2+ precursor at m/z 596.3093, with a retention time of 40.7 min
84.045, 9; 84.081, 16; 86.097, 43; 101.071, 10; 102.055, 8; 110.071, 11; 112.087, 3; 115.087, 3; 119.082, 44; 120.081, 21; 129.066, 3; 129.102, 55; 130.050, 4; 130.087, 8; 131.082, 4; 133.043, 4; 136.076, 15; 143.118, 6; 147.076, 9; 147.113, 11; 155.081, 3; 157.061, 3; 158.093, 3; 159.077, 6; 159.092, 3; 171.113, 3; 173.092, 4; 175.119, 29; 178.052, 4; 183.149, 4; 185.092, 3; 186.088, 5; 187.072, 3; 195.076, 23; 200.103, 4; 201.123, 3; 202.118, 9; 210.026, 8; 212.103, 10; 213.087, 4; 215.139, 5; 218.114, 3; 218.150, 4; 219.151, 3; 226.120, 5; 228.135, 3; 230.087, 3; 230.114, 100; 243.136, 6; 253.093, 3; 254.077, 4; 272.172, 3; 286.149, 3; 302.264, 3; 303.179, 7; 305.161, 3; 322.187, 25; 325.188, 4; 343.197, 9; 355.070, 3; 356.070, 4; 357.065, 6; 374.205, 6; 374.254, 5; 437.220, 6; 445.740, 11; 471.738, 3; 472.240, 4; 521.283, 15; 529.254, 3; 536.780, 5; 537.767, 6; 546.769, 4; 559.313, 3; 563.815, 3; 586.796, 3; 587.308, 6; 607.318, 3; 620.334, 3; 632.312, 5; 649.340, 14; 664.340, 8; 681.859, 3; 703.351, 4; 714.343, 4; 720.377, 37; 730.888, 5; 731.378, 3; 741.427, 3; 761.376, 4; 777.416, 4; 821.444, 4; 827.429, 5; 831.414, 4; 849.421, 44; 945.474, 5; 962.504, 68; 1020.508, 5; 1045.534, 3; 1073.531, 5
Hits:
* TQLEAQFAQR [confident]
Modifications: none
Elemental formula: C51H82N16O17
Monoisotopic mass: 1190.6044 Da
Matched intensity: 52%
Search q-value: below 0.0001
Protein match: Polyadenylate-binding protein (PABP, D8LTD5)
Protein positions: 425-434
Order taken from the database: T1-Q2, F7-A8
Interpreted peaks: 84.045 [Imm-E-H2O] | 86.097 [Imm-L/I] | 101.071 [Imm-Q] | 102.055 [Imm-E] | 112.087 [Imm-R-NH3] | 120.081 [Imm-F] | 158.093 [y1-NH3] | 175.119 [y1] | 200.103 [int AQ] | 202.118 [a2] | 212.103 [b2-H2O] | 213.087 [b2-NH3] | 215.139 [int LE-CO] | 230.114 [b2] | 243.136 [int LE] | 286.149 [y2-NH3] | 303.179 [y2] | 325.188 [b3-H2O] | 343.197 [b3] | 472.240 [b4] | 521.283 [y4] | 536.780 [y9-H2O(2+)] | 587.308 [prec-H2O(2+)] | 632.312 [y5-NH3] | 649.340 [y5] | 703.351 [y6-NH3] | 720.377 [y6] | 831.414 [y7-H2O] | 849.421 [y7] | 945.474 [y8-NH3] | 962.504 [y8] | 1073.531 [y9-NH3]

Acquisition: Species of origin: Ectocarpus siliculosus. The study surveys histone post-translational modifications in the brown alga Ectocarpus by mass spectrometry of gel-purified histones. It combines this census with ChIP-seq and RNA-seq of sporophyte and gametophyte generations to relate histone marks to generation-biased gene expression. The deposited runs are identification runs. Experimental condition: strain: Ec32; material: histones from isolated nuclei; extract: acid-extracted histones, SDS-PAGE gel band, protease digest. The peptides result from digestion with trypsin. The measurements used Q Exactive HF-X as the mass spectrometer and HCD for fragmentation.